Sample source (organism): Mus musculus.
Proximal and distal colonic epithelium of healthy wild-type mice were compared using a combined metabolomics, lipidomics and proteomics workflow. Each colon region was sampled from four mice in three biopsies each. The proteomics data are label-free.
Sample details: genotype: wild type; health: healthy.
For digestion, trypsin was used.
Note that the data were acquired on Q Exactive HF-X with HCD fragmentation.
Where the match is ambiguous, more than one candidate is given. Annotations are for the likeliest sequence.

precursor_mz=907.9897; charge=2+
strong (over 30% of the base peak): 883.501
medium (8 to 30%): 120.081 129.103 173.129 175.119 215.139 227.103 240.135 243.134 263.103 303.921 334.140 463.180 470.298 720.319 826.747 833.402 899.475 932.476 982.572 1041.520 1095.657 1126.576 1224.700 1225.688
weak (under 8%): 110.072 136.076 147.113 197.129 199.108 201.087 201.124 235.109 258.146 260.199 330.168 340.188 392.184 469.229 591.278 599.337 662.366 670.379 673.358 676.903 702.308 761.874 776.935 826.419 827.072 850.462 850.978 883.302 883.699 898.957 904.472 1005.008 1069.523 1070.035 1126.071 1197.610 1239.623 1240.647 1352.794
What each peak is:
175.119 → y1 +R
673.358 → y6
883.501 → y8 +PI
982.572 → y9 +V
1095.657 → y10 +L
1224.700 → y11 +E
1352.794 → y12 +K
676.903 → y12^2
776.935 → y14^2 +AE
850.462 → y15^2 +F
263.103 → b2 +DF
334.140 → b3 +A
463.180 → b4 +E
591.278 → b5 +K
720.319 → b6 +E
833.402 → b7 +L
932.476 → b8 +V
702.308 → b6-H2O
235.109 → a2
904.472 → a8
899.475 → p-NH3^2
197.129 → internal-VP
201.087 → internal-AE
215.139 → internal-EL-CO
240.135 → internal-EK-H2O
243.134 → internal-EL
258.146 → internal-EK
470.298 → internal-KELV
120.081 → immonium F
Peptide matches:
  DFAEKELVPIAAQLDR (prob. 0.99)
PTMs: none | Calculated monoisotopic mass: 1813.9574 Da | Matched intensity: 62% | Bond coverage: 10 of 15 | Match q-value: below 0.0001 | From protein: Short-chain specific acyl-CoA dehydrogenase, mitochondrial (Acads, Q07417) | Protein positions: 47-62 | Stretches of unproven order: P9-I10, A11-D15